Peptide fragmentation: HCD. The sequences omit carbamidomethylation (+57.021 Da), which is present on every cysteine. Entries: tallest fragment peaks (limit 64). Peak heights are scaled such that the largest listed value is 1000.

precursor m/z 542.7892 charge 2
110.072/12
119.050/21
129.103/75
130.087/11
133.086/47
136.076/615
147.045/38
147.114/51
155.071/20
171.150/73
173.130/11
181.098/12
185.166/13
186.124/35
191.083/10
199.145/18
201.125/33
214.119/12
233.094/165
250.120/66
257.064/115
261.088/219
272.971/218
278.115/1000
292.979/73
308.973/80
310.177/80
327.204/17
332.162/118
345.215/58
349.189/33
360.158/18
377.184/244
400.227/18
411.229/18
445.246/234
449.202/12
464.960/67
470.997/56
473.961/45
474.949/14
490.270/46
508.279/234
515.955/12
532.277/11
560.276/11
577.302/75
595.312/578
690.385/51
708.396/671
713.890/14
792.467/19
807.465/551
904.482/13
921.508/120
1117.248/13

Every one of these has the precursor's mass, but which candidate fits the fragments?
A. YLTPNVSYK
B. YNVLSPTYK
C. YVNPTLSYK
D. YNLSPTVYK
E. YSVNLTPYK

Final answer: B, YNVLSPTYK. Match counts for b and y ions: 3 for A, 12 for B, 5 for C, 5 for D and 5 for E.

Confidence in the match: confident, 99%
Peak identities:
129.10  y1-H2O+
130.09  y1-NH3+
136.08  imm. Y
147.11  y1+
173.13  int LS-CO
186.12  int NV-CO
201.13  int LS
214.12  int NV
250.12  a2+
261.09  b2-NH3+
278.12  b2+
310.18  y2+
327.20  int NVL
349.19  a3+
360.16  b3-NH3+
377.18  b3+
411.23  y3+
449.20  int SPTY
490.27  b4+
508.28  y4+
560.28  b5-NH3+
577.30  b5+
595.31  y5+
690.39  y6-H2O+
708.40  y6+
807.47  y7+
904.48  y8-NH3+
921.51  y8+